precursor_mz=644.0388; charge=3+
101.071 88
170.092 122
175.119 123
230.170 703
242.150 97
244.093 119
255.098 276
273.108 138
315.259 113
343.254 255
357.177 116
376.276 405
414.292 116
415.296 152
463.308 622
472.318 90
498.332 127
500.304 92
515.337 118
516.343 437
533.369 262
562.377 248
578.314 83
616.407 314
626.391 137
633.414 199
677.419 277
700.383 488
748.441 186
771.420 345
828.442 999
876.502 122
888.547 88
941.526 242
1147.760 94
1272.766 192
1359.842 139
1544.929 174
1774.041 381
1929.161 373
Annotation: 101.071 immonium Q, 230.170 intact tag, 242.150 internal LQ, 244.093 internal QD, 357.177 internal LQD, 376.276 y1+, 463.308 y2+, 500.304 b4+, 562.377 y3+, 633.414 y4+, 700.383 b6+, 748.441 y5+, 771.420 b7+, 828.442 b8+, 876.502 y6+, 941.526 b9+
Candidate: (tmt)-GAAAEAAGILQDAVSK(tmt), 0.99
Molecular formula: C78[13C]8H146N20[15N]2O27
Calculated monoisotopic mass: 1929.0937 Da
Mass error: +0.5 ppm
Intensity explained: 53%
Source protein: Huntingtin-interacting protein 1-related protein (HIP1R, O75146)
Residues: 626-641
Species: Homo sapiens
Precursor neutral mass: 1929.095 Da
Stretches of unproven order: G1-A4, E5-A6

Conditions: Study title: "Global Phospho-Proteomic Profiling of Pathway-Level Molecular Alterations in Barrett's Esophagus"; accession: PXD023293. organism=Homo sapiens. The sample: material: esophageal biopsy; multiplexed: Barrett's esophagus, paired adjacent normal and non-Barrett's control biopsies. Protein digestion was performed with trypsin. Analysis was carried out on Q Exactive HF-X. Fragment peaks have been charge-reduced to 1+ wherever their charge could be determined.